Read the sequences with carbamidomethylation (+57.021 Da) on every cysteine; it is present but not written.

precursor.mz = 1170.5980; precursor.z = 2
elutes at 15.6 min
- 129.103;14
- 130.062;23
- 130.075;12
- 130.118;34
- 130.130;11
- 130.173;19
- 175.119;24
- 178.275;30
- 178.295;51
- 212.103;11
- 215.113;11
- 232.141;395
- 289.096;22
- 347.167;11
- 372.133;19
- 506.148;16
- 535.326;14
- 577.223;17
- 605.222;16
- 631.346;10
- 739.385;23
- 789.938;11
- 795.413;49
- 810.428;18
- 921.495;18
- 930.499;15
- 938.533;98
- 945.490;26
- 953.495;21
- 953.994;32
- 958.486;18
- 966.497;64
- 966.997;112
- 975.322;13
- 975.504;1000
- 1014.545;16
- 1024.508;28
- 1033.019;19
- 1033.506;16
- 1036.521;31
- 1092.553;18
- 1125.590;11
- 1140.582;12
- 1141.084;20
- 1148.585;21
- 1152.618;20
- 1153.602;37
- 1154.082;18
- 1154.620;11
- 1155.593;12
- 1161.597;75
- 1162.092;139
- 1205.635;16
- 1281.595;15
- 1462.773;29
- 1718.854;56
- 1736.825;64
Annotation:
175.12: y1
212.10: internal-PN
215.11: y2-NH3
232.14: y2
347.17: y3
372.13: internal-PNC
789.94: y15++
795.41: y7
966.50: y18-H2O++
967.00: y18-NH3++
975.50: y18++
1024.51: y19-NH3++
1033.02: y19++
1092.55: y10-NH3
1161.60: precursor-H2O++
1162.09: precursor-NH3++
1205.64: y11-NH3
1462.77: y14-NH3
Rank 1: FKDPNCVGTVLASRPHTLDGR
Posterior probability: 90%
Monoisotopic mass: 2339.1804 Da; Mass error: +0.4 ppm; Share of listed intensity explained: 69%; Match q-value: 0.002; Source protein: DAZ-associated protein 1 (Dazap1, Q9JII5); Residues: 58-78; Taxon: Mus musculus; Observed mass: 2339.181 Da; Order taken from the database: F1-K2, P4-C6, V7-R14, P15-L18

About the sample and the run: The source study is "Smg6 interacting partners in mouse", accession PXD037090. Taxon: Mus musculus. Recorded for this sample: material: chromatoid body from testis; genotype: control (Smg6 floxed, Ngn3-Cre negative); extract: DDX4 immunoprecipitation (chromatoid body isolation). Digestion protease: trypsin. MS/MS on LTQ Orbitrap Elite, fragmentation by HCD.